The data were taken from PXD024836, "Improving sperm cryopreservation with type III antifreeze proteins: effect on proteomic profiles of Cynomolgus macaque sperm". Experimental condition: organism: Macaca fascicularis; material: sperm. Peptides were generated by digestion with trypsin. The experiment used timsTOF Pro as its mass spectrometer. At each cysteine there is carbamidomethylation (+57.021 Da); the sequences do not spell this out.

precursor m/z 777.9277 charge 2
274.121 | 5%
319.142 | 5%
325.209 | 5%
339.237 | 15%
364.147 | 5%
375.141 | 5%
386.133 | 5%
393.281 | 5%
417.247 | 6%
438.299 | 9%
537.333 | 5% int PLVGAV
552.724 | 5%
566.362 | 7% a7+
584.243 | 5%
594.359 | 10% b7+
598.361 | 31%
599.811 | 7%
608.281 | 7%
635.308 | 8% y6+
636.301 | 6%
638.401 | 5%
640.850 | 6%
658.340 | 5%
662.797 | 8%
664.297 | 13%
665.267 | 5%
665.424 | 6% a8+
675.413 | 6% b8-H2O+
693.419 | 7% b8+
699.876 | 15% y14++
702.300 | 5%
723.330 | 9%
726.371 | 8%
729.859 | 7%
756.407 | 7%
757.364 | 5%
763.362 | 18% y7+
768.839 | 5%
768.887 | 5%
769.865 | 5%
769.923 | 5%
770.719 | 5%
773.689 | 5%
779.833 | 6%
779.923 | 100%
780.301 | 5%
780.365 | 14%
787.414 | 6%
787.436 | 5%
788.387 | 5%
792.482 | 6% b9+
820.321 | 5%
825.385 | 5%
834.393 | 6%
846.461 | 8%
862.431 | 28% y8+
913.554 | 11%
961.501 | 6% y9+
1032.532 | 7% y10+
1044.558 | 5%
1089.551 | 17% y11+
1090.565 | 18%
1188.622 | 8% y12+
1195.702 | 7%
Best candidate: VGPLVGAVVQGTNSTR
Match confidence: 0.99
Modified residues: none
Formula: C66H115N21O22
Monoisotopic mass: 1553.8526 Da
Mass error: -7.5 ppm
Matched intensity: 26%
Backbone bonds with an ion: 8 of 15
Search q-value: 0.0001
Peptide ends: one end was not made by the enzyme
Residues whose order the peaks leave open: V1-G2, P3-L4, G11-R16